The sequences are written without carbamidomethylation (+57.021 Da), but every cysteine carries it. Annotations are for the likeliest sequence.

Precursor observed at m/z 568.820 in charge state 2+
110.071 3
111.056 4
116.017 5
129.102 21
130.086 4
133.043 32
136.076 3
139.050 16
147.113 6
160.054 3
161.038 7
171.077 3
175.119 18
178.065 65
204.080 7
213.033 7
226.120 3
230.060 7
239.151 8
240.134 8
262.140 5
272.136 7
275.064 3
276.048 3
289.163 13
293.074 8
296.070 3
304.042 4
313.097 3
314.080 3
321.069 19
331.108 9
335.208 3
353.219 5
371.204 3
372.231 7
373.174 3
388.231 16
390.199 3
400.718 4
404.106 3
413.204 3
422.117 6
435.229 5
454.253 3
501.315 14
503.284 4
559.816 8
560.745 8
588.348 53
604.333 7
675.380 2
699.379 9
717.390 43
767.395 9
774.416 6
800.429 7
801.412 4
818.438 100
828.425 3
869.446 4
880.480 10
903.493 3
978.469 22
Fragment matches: 129.102 (y1-H2O) | 130.086 (y1-NH3) | 136.076 (imm. Y) | 147.113 (y1) | 239.151 (b2-H2O) | 240.134 (b2-NH3) | 262.140 (y2) | 353.219 (b3-NH3) | 373.174 (y3-NH3) | 390.199 (y3) | 503.284 (y4) | 559.816 (precursor-H2O 2+) | 604.333 (y5) | 767.395 (y6) | 880.480 (y7)
Potential peptides: {"QKLYTLQDK": "90%"}
Modified residues: none
Formula: C51H85N13O16
Monoisotopic mass: 1135.6237 Da
Protein: Fatty acid synthase (FASN, P49327)
Position in protein: 1064-1072

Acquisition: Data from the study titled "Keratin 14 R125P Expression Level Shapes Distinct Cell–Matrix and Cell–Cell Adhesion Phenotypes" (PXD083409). Biological source: Homo sapiens. Sample conditions: material: integrin adhesion complexes from keratinocytes; time: 72 h culture; extract: DTBP-crosslinked integrin adhesion complex isolation, in-gel trypsin digestion. Digestion enzyme: trypsin. Measured on Q Exactive HF.